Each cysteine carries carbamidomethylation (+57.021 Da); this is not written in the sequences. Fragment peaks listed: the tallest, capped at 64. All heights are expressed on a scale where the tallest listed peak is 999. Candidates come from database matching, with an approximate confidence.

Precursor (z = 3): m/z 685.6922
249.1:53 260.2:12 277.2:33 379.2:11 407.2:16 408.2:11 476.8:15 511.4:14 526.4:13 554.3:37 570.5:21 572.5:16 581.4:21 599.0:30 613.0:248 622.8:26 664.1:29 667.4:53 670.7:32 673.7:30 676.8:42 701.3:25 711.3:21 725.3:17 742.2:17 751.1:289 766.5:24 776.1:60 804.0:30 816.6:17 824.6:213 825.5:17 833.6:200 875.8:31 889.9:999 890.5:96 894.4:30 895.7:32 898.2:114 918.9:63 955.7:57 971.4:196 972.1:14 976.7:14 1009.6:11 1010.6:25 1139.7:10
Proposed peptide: IYLDENELLK(+8.01)DFGNDIK(+8.01) 0.99
Molecular formula: C80[13C]12H143N17[15N]4O31
Precursor error: +0.2 ppm
Backbone bonds with an ion: 8 of 16
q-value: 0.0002
Protein: tRNA pseudouridine synthase A (truA, A6QJ61)
Species: Staphylococcus aureus
Stretches of unproven order: N6-D11, G13-D15, I16-K17
Assignments: 277.2 is b(2), 554.3 is y(5), 701.3 is y(6), 711.3 is y(12)^2+, 751.1 is b(12)^2+, 776.1 is y(13)^2+, 824.6 is y(14)-H2O^2+, 833.6 is y(14)^2+, 889.9 is y(15)^2+, 894.4 is b(15)^2+, 971.4 is y(16)^2+

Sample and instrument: This sample is of Staphylococcus aureus subsp. aureus str. Newman origin. Conditions of this sample: strain: Newman; material: cells; medium: chemically defined medium without methionine; treatment: methionine addition after methionine deprivation; dose: 10 mM methionine. Protein digestion was performed with trypsin. Expect fragment mass errors of up to 0.5 m/z.